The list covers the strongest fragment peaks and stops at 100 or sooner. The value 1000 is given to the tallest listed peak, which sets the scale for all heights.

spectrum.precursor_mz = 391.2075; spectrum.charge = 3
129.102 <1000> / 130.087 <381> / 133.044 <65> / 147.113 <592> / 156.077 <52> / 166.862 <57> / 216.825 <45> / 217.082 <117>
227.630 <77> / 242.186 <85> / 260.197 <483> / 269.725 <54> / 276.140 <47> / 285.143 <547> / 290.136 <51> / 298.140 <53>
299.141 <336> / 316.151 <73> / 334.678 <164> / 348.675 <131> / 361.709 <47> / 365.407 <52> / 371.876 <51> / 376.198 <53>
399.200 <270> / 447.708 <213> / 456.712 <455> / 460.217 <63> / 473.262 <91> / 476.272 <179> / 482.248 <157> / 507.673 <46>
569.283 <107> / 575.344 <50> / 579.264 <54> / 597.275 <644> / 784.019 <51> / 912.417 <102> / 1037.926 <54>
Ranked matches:
1) DTRSHVTDIK | secure
Intensity explained: 78%
Source protein: Titin isoform X1 (LOC113495447, A0A7E5VNR1)
Residues: 731-740
Species: Trichoplusia ni
Observed mass: 1170.601 Da
Interpreted peaks: 129.102 -> y1-H2O, 130.087 -> y1-NH3, 147.113 -> y1, 217.082 -> b2, 242.186 -> y2-H2O, 260.197 -> y2, 290.136 -> b5-H2O 2+, 298.140 -> int VTD-H2O, 299.141 -> b5 2+, 316.151 -> int VTD, 348.675 -> b6 2+, 399.200 -> b7 2+, 447.708 -> b8-H2O 2+, 456.712 -> b8 2+, 460.217 -> b4, 476.272 -> y4, 482.248 -> int TRSH, 569.283 -> a5, 575.344 -> y5, 579.264 -> b5-H2O, 597.275 -> b5, 912.417 -> b8

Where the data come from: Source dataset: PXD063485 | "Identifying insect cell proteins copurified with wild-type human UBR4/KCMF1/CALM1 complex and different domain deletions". Sample species: Trichoplusia ni. Sample details: strain: High Five cells; material: purified recombinant human UBR4/KCMF1/CALM1 complex with copurified insect proteins; extract: HisTrap affinity and size-exclusion purification. The protein sample was treated with Asp-N for digestion. Instrument used: Orbitrap Exploris 480. Fragmentation used: HCD.